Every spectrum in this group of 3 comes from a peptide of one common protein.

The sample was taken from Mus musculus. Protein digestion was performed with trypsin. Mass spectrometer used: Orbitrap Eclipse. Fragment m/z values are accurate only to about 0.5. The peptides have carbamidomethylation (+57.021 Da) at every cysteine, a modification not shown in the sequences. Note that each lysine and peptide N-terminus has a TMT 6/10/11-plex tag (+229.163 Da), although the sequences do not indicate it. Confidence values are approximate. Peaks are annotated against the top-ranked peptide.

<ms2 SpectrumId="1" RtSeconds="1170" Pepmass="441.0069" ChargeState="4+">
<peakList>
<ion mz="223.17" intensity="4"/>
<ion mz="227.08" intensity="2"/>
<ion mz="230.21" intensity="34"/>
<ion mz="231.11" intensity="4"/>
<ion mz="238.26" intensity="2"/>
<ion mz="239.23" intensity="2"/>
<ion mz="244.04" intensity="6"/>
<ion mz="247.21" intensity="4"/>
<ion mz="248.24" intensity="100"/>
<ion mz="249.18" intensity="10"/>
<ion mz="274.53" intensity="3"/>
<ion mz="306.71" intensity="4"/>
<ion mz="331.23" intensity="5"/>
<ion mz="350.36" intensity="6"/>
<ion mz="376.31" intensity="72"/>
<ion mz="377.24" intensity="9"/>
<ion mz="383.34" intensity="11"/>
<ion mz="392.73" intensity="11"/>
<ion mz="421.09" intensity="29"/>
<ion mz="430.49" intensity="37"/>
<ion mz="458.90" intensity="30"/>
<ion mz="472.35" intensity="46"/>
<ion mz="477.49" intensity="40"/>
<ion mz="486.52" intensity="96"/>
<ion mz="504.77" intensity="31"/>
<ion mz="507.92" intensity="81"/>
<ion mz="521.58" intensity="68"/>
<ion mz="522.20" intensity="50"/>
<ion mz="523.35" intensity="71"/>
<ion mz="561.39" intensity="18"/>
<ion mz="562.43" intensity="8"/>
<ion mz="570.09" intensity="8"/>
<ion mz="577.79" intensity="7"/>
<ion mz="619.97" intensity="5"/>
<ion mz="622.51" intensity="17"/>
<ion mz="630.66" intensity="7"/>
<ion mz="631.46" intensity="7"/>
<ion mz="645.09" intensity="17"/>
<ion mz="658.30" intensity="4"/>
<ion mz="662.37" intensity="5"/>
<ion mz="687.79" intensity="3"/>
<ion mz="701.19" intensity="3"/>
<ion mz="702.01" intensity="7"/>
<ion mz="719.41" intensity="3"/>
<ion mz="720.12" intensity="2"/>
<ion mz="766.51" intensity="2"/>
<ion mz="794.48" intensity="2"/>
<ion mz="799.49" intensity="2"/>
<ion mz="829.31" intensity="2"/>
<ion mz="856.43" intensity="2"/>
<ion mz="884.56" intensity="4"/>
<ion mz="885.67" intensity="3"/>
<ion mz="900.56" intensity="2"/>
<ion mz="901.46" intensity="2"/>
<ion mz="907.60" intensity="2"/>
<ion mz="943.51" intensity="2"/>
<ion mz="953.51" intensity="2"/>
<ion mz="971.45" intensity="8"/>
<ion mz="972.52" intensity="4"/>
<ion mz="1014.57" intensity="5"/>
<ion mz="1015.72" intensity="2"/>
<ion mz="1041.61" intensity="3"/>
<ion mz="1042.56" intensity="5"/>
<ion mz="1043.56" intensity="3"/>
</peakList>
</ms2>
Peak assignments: {"486.52": "b(7)++", "376.31": "y(1)", "523.35": "y(2)", "521.58": "b(8)++", "477.49": "b(7)-H2O++", "561.39": "b(9)-H2O++", "622.51": "y(3)", "377.24": "y(1) isotope", "570.09": "b(9)++", "971.45": "b(7)", "350.36": "b(4)++", "619.97": "b(10)++", "1042.56": "b(8)", "306.71": "b(3)++", "972.52": "b(7) isotope", "884.56": "b(6)", "1043.56": "b(8) isotope", "719.41": "y(4)", "953.51": "b(7)-H2O", "799.49": "a(5)"}
Candidate peptides:
1. RPESQGSAPVFK: 99%

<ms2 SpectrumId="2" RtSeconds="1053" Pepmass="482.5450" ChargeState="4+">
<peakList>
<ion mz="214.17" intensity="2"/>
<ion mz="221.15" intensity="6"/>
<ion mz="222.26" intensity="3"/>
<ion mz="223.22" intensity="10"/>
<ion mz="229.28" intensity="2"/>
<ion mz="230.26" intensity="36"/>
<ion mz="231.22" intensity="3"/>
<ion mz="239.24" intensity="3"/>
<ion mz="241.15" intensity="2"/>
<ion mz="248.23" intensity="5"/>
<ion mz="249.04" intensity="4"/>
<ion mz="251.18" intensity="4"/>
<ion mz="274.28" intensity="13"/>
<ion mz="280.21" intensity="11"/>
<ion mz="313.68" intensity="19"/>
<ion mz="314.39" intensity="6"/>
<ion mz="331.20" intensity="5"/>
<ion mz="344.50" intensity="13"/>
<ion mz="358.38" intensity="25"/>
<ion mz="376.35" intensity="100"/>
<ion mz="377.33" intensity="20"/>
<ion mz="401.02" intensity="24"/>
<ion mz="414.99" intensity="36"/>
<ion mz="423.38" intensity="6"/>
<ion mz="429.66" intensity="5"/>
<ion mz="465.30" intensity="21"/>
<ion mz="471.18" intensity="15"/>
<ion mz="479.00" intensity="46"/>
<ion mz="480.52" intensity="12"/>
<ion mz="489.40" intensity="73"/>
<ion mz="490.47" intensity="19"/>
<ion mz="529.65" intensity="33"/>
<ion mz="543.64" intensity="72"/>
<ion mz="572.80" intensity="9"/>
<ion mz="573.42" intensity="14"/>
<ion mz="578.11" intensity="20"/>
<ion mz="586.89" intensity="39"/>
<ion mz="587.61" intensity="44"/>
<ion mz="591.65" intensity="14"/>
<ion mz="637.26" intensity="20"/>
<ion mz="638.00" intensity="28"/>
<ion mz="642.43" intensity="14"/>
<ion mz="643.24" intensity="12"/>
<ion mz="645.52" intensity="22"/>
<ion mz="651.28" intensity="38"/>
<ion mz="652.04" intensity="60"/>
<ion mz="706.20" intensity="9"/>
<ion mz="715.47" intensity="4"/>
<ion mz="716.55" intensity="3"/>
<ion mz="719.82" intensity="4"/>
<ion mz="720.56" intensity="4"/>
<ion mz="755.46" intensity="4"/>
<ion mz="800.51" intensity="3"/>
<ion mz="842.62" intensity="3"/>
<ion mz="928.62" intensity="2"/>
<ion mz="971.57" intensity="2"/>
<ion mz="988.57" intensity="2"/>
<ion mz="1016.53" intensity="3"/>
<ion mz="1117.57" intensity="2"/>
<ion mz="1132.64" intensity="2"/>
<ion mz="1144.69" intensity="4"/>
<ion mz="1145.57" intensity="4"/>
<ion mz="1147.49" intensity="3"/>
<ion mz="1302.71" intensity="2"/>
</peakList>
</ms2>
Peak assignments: {"376.35": "y(1)", "489.40": "y(2)", "543.64": "b(5)++", "479.00": "b(4)++", "587.61": "b(1)", "586.89": "b(6)++", "651.28": "b(7)++", "414.99": "b(3)++", "358.38": "b(2)++ or y(1)-H2O", "377.33": "y(1) isotope", "578.11": "b(6)-H2O++", "490.47": "y(2) isotope", "313.68": "y(3)++", "642.43": "b(7)-H2O++", "480.52": "b(8)+++", "715.47": "b(2)", "755.46": "y(4)", "800.51": "a(3)", "842.62": "y(5)", "971.57": "y(6)"}
Candidate peptides:
1. KQIQESEHIK: 99%

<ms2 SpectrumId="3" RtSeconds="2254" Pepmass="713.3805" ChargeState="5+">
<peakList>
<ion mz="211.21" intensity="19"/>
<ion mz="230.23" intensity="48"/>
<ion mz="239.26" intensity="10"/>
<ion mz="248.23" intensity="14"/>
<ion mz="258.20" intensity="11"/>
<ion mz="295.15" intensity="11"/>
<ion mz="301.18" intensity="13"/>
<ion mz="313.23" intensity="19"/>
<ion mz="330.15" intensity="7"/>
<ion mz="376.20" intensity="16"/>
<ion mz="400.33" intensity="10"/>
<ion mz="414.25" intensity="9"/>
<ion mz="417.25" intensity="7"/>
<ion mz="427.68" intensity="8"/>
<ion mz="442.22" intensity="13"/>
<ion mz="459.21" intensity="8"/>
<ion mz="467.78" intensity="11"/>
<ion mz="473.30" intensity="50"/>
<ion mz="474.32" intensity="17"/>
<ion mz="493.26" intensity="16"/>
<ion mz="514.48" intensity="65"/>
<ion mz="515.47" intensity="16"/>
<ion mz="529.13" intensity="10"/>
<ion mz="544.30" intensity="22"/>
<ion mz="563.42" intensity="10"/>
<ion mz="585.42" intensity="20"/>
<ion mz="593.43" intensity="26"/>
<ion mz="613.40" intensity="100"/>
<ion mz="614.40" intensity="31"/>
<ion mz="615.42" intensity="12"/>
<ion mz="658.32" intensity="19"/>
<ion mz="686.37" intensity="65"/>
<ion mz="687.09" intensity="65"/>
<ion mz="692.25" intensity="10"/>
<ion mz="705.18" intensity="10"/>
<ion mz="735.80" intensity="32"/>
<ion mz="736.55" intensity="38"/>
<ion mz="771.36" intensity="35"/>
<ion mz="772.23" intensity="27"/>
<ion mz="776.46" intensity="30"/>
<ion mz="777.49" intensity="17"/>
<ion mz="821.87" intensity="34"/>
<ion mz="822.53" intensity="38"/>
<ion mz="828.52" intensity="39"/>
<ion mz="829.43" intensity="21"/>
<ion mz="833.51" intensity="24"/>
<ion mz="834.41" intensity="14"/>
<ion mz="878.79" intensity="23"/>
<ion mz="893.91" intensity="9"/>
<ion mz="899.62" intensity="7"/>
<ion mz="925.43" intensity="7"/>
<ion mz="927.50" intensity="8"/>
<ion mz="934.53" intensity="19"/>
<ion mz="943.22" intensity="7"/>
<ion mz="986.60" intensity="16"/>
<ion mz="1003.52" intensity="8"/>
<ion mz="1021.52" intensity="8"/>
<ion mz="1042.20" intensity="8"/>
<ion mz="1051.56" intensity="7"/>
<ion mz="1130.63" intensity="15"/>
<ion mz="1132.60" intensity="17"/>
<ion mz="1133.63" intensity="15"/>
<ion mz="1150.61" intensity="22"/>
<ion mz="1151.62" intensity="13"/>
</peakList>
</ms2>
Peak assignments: {"613.40": "b(4)", "686.37": "y(8)++", "473.30": "y(2)", "828.52": "y(5)", "614.40": "b(4) isotope", "776.46": "b(5)", "593.43": "y(6)++", "833.51": "b(6)", "878.79": "y(12)++", "1150.61": "b(9)", "829.43": "y(5) isotope", "585.42": "a(4) or y(3)-NH3", "658.32": "y(14)+++ or y(7)++", "934.53": "b(7)", "1132.60": "b(9)-H2O", "777.49": "b(5) isotope", "474.32": "y(2) isotope", "376.20": "y(1)", "986.60": "y(14)++", "1133.63": "b(9)-H2O isotope", "834.41": "b(6) isotope", "301.18": "b(1)", "1151.62": "b(9) isotope", "400.33": "b(2)", "1003.52": "b(8)-H2O", "1021.52": "b(8)", "1042.20": "y(15)-H2O++", "417.25": "b(6)++", "1051.56": "y(15)++", "943.22": "y(13)++"}
Candidate peptides:
1. AVNVYGTSEPSQESELTAVGEKPEEPK: 99%

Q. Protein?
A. Myosin light chain kinase, smooth muscle (Mylk, Q6PDN3).